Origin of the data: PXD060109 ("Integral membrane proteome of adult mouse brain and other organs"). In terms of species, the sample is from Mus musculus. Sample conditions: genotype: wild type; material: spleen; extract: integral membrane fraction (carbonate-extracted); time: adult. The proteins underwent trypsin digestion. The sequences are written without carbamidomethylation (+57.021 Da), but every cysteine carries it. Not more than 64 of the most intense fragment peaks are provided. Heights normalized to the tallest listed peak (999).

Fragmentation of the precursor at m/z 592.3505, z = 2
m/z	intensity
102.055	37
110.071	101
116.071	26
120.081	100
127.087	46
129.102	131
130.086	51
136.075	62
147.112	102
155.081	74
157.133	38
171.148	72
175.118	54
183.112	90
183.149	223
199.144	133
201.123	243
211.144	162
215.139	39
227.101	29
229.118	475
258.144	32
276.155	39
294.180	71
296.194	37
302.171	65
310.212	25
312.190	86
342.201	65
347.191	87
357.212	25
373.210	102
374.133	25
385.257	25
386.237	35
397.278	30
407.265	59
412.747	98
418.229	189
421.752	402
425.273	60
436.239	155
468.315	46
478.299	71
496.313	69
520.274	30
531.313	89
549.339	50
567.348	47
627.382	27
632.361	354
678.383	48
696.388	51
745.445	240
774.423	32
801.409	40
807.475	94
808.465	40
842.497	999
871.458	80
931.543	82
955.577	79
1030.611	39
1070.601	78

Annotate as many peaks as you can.
mz,ion
147.11,y1
276.16,y2
347.19,y3
418.23,y4
531.31,y5
632.36,y6
745.45,y7
842.50,y8
421.75,y8(2+)
955.58,y9
478.30,y9(2+)
1070.60,y10
229.12,b2
342.20,b3
129.10,y1-H2O
130.09,y1-NH3
258.14,y2-H2O
412.75,y8-H2O(2+)
201.12,a2
183.15,LP-CO internal
211.14,LP internal
215.14,LT internal
294.18,PLT-H2O internal
312.19,PLT internal
357.21,TIAA internal
425.27,LPLT internal
496.31,PLTIA internal
567.35,PLTIAA internal
102.06,immonium E

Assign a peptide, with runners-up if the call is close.
1. LDLPLTIAAEK (confident, 99%)

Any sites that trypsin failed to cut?
Count: 0.